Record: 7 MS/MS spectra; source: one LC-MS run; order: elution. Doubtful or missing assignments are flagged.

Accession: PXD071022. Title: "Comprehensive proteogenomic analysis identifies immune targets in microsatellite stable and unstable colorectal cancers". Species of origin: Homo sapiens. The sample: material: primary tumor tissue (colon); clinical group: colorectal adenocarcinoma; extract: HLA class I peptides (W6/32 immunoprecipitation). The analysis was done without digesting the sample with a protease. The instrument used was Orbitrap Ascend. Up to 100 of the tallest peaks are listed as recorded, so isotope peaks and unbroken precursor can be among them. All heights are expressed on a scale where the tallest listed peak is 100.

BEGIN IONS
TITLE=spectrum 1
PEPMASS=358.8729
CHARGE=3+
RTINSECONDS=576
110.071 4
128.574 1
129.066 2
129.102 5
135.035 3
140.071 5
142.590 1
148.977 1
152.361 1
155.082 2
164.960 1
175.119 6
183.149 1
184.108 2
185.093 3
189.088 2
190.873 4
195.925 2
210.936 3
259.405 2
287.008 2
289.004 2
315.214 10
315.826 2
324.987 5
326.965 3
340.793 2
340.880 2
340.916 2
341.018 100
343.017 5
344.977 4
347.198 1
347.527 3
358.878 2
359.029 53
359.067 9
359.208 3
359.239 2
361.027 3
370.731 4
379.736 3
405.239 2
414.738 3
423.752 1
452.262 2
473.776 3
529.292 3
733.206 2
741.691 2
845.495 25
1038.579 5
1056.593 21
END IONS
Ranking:
1. QTSELGRKR, 0.95
Fragment assignments:
| m/z | ion |
|---|---|
| 845.495 | y7 |
| 315.214 | y5 2+ |
| 175.119 | y1 |
| 370.731 | y6-H2O 2+ |
| 379.736 | y6 2+ |
| 414.738 | y7-NH3 2+ |
| 473.776 | y8 2+ |

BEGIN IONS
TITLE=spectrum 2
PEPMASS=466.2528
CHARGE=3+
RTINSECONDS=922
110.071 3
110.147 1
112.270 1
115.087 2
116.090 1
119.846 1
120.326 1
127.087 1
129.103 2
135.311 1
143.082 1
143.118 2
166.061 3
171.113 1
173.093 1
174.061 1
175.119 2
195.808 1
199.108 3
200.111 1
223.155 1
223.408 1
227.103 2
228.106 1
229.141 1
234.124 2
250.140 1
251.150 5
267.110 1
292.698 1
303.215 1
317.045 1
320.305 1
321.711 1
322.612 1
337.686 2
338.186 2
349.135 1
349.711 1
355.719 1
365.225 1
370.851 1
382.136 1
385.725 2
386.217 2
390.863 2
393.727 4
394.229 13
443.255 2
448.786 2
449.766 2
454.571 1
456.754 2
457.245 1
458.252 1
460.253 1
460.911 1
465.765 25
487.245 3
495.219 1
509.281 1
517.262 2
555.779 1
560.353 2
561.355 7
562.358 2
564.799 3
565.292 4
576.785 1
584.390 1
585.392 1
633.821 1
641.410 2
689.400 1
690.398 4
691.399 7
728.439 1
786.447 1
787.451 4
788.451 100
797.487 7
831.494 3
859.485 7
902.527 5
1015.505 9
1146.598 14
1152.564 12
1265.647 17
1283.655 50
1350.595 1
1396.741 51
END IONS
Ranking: no reliable match

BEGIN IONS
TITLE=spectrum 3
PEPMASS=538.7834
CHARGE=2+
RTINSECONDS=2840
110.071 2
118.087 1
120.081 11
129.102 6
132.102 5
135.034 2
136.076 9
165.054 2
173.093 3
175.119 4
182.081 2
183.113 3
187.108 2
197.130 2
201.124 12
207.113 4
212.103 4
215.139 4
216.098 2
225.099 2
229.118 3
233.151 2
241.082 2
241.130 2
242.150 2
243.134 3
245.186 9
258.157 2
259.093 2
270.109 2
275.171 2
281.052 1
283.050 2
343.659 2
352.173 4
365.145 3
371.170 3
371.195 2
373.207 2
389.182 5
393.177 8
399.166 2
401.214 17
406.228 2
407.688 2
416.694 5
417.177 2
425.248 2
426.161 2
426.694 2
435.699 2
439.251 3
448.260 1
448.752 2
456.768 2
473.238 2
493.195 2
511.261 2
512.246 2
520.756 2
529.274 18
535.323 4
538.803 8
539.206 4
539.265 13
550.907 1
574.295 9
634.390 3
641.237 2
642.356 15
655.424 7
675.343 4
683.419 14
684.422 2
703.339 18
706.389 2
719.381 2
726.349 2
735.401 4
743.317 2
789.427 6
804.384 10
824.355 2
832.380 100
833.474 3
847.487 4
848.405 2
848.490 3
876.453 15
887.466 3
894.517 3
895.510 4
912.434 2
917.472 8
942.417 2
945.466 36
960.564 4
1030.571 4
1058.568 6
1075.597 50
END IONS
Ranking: no peptide assigned

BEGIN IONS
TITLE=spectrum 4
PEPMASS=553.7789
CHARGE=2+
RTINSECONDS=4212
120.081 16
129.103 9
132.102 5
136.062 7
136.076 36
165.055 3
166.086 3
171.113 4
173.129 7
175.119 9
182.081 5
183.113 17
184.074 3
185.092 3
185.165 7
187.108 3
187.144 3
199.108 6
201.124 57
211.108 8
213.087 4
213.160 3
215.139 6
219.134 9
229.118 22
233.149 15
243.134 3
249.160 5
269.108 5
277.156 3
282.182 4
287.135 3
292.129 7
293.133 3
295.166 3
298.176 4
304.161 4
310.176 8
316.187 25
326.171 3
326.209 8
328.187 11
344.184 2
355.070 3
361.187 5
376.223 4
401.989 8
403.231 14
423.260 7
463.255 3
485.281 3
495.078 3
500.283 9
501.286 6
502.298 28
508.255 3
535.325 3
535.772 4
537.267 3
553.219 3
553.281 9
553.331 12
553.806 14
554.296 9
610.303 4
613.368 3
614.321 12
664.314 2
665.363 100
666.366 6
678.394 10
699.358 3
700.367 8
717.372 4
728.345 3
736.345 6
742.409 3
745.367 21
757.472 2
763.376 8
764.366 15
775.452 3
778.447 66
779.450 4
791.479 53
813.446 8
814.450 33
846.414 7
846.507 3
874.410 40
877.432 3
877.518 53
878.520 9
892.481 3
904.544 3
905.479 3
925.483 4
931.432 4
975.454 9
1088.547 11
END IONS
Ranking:
1. NRLTEMETL, 0.80
Fragment assignments:
| m/z | ion |
|---|---|
| 874.410 | b7 |
| 745.367 | b6 |
| 233.149 | y2 |
| 614.321 | b5 |
| 975.454 | b8 |
| 846.414 | a7 |
| 215.139 | y2-H2O |
| 132.102 | y1 |
| 717.372 | a6 |
| 485.281 | b4 |
| 728.345 | b6-NH3 |
| 344.184 | y3-H2O |
Probably co-isolated: EVVIYVVER, 2+, precursor 553.32. Ions: y1 175.119, b2 229.118, y2 304.161, b3 328.187, y3 403.231, y4 502.298, y5 665.363, y6 778.447, y7 877.518

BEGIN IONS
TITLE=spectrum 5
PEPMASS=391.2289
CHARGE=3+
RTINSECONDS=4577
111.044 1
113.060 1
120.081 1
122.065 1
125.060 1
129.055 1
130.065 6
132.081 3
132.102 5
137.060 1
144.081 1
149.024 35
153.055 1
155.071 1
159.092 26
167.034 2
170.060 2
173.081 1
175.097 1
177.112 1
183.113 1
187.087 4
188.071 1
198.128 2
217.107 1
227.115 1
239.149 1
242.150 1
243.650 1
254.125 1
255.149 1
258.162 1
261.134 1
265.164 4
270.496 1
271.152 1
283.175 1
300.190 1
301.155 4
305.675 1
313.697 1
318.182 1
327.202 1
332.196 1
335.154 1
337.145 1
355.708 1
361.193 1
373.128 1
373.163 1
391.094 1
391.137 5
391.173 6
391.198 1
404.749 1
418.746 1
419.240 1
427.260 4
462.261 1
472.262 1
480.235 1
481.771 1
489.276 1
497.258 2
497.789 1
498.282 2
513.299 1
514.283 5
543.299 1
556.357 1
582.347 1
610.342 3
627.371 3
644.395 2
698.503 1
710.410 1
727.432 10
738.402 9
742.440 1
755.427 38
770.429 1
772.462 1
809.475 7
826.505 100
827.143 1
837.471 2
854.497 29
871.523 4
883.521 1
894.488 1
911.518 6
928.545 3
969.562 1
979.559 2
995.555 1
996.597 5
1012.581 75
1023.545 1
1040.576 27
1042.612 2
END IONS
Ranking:
1. NRSRIQVWL, 0.95
Fragment assignments:
| m/z | ion |
|---|---|
| 826.505 | a7 |
| 1012.581 | a8 |
| 755.427 | b6 |
| 854.497 | b7 |
| 1040.576 | b8 |
| 159.092 | W immonium |
| 727.432 | a6 |
| 738.402 | b6-NH3 |
| 132.102 | y1 |
| 514.283 | b4 |
| 627.371 | b5 |
| 610.342 | b5-NH3 |
| 837.471 | b7-NH3 |
| 497.258 | b4-NH3 |
| 883.521 | y7-H2O |
| 419.240 | b7-NH3 2+ |
| 271.152 | b2 |
| 254.125 | b2-NH3 |
| 318.182 | y2 |
| 1023.545 | b8-NH3 |
| 418.746 | b7-H2O 2+ |
| 305.675 | b5-NH3 2+ |

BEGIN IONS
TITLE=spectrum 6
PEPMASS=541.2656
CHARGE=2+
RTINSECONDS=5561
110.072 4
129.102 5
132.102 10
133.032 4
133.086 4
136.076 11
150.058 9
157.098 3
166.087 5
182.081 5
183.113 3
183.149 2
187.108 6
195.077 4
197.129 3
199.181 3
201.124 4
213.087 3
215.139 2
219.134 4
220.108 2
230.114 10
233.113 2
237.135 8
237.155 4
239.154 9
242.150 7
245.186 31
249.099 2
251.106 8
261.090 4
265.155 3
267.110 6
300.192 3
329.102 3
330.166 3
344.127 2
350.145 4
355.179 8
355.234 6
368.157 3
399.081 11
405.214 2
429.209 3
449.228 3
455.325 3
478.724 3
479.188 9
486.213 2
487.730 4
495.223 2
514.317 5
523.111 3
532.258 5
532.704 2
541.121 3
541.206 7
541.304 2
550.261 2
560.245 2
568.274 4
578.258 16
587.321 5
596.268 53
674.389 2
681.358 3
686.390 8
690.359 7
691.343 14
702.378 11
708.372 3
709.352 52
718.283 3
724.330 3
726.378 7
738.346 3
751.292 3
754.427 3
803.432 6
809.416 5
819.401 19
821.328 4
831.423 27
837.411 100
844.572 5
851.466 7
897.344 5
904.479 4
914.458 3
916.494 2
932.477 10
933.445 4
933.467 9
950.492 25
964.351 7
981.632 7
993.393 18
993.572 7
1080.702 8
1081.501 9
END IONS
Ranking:
1. MRLLGMETM, 0.85
Fragment assignments:
| m/z | ion |
|---|---|
| 831.423 | b7 |
| 702.378 | b6 |
| 932.477 | b8 |
| 150.058 | y1 |
| 251.106 | y2 |
| 803.432 | a7 |
| 532.258 | parent-H2O 2+ |
| 514.317 | b4 |
| 904.479 | a8 |
| 914.458 | b8-H2O |
| 674.389 | a6 |

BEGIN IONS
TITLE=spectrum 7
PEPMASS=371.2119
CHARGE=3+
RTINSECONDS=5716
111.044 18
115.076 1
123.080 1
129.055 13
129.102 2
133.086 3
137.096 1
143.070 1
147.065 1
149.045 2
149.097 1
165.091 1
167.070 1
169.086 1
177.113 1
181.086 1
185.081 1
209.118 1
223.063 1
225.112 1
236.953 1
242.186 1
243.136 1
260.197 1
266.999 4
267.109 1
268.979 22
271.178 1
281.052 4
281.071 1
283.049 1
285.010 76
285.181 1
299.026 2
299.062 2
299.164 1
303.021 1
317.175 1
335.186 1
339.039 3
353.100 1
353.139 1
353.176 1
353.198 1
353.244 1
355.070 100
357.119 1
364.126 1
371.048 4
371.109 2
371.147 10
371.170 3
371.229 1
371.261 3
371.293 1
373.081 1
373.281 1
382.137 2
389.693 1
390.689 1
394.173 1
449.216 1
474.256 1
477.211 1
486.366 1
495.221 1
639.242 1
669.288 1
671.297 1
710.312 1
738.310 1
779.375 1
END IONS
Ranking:
1. EHDLMLLKL, 0.35
Fragment assignments:
| m/z | ion |
|---|---|
| 382.137 | b3 |
| 260.197 | y2 |
| 364.126 | b3-H2O |
| 495.221 | b4 |
| 267.109 | b2 |
| 486.366 | y4 |
| 242.186 | y2-H2O |
| 477.211 | b4-H2O |
| 373.281 | y3 |